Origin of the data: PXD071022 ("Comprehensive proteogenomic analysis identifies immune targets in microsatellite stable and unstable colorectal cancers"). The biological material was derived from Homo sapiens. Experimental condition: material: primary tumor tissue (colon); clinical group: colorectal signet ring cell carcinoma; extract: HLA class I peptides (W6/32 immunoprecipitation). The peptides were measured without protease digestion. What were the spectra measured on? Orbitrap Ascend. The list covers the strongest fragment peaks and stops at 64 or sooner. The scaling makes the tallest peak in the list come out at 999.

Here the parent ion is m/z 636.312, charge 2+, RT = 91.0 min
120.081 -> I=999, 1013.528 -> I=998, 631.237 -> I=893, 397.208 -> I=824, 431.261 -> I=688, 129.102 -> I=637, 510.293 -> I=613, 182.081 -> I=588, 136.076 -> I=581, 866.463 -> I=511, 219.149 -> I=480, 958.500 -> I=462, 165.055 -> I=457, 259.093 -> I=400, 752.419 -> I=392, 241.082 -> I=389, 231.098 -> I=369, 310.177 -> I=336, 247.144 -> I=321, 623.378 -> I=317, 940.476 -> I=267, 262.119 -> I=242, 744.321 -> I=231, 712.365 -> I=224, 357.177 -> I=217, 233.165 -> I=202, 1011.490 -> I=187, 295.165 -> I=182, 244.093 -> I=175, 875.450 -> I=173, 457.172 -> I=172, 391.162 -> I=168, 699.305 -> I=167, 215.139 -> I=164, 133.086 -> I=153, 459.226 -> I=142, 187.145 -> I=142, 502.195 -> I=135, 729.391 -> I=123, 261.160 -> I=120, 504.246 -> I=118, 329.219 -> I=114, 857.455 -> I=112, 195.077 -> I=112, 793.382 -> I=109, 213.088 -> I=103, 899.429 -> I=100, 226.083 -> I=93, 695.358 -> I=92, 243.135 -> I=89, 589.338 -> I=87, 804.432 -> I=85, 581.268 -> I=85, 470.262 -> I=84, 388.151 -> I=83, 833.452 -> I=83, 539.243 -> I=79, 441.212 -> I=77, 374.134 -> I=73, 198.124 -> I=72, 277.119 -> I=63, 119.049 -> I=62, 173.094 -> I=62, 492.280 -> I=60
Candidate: EEFNELLSKY 0.99
Calculated mass: 1270.6081 Da | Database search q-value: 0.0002 | Source protein: Endoplasmic reticulum membrane sensor NFE2L1 (NFE2L1, Q14494) | Location: 636-645 | Organism: Homo sapiens
Marked peaks:
120.081 -> I=999 <imm(F)>, 1013.528 -> I=998 <y(8)+>, 631.237 -> I=893 <b(5)-H2O+>, 397.208 -> I=824 <y(3)+>, 431.261 -> I=688 <none>, 129.102 -> I=637 <none>, 510.293 -> I=613 <y(4)+>, 182.081 -> I=588 <y(1)+>, 136.076 -> I=581 <imm(Y)>, 866.463 -> I=511 <y(7)+>, 219.149 -> I=480 <none>, 958.500 -> I=462 <none>, 165.055 -> I=457 <none>, 259.093 -> I=400 <b(2)+>, 752.419 -> I=392 <y(6)+>, 241.082 -> I=389 <b(2)-H2O+>, 231.098 -> I=369 <a(2)+>, 310.177 -> I=336 <y(2)+>, 247.144 -> I=321 <none>, 623.378 -> I=317 <y(5)+>, 940.476 -> I=267 <none>, 262.119 -> I=242 <int FN>, 744.321 -> I=231 <b(6)-H2O+>, 712.365 -> I=224 <none>, 357.177 -> I=217 <int NEL>, 233.165 -> I=202 <none>, 1011.490 -> I=187 <none>, 295.165 -> I=182 <none>, 244.093 -> I=175 <int NE>, 875.450 -> I=173 <none>, 457.172 -> I=172 <none>, 391.162 -> I=168 <int EFN>, 699.305 -> I=167 <none>, 215.139 -> I=164 <int EL-CO>, 133.086 -> I=153 <none>, 459.226 -> I=142 <none>, 187.145 -> I=142 <none>, 502.195 -> I=135 <b(4)-H2O+>, 729.391 -> I=123 <none>, 261.160 -> I=120 <none>, 504.246 -> I=118 <int FNEL>, 329.219 -> I=114 <int LSK>, 857.455 -> I=112 <none>, 195.077 -> I=112 <none>, 793.382 -> I=109 <none>, 213.088 -> I=103 <none>, 899.429 -> I=100 <none>, 226.083 -> I=93 <int NE-H2O>, 695.358 -> I=92 <none>, 243.135 -> I=89 <int EL>, 589.338 -> I=87 <none>, 804.432 -> I=85 <none>, 581.268 -> I=85 <none>, 470.262 -> I=84 <int NELL>, 388.151 -> I=83 <b(3)-H2O+>, 833.452 -> I=83 <none>, 539.243 -> I=79 <none>, 441.212 -> I=77 <none>, 374.134 -> I=73 <none>, 198.124 -> I=72 <none>, 277.119 -> I=63 <int EF>, 119.049 -> I=62 <none>, 173.094 -> I=62 <none>, 492.280 -> I=60 <y(4)-H2O+>